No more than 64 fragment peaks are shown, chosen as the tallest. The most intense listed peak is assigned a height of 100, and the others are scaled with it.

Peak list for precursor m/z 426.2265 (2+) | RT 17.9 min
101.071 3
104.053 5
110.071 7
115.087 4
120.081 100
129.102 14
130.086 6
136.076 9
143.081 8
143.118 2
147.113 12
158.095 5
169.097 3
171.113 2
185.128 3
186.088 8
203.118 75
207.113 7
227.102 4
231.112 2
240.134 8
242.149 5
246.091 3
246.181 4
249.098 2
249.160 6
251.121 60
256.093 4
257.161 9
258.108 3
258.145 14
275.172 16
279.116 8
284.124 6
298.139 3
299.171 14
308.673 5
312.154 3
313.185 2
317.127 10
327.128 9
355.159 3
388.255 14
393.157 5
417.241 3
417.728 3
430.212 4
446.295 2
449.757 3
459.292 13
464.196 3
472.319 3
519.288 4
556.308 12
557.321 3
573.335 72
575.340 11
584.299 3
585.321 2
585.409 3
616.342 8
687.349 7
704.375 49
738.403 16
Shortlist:
1. FMNALQK: 0.99
Calculated monoisotopic mass: 850.4371 Da
Cleavages seen: 6 of 6
Protein: 3'-5' exonuclease (Amuc_0573, B2UPD3)
Protein positions: 267-273
Organism: Akkermansia muciniphila
Observed mass: 850.438 Da
Labelled peaks:
* 101.071 = immonium Q
* 104.053 = immonium M
* 120.081 = immonium F
* 129.102 = y1-H2O
* 130.086 = y1-NH3
* 147.113 = y1
* 185.128 = int AL
* 186.088 = int NA
* 242.149 = int LQ
* 246.091 = int MN
* 251.121 = a2
* 257.161 = y2-H2O
* 258.145 = y2-NH3
* 275.172 = y2
* 279.116 = b2
* 299.171 = int NAL
* 313.185 = int ALQ
* 317.127 = int MNA
* 388.255 = y3
* 393.157 = b3
* 430.212 = int MNAL
* 459.292 = y4
* 464.196 = b4
* 556.308 = y5-NH3
* 573.335 = y5
* 687.349 = y6-NH3
* 704.375 = y6

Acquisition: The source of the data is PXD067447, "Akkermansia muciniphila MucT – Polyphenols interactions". Sample species: Akkermansia muciniphila ATCC BAA-835. Recorded for this sample: strain: MucT (ATCC BAA-835); material: cells; medium: basal medium; treatment: vehicle control; time: 12 h. The proteins had been digested by trypsin. Acquired on Orbitrap Exploris 480 with HCD.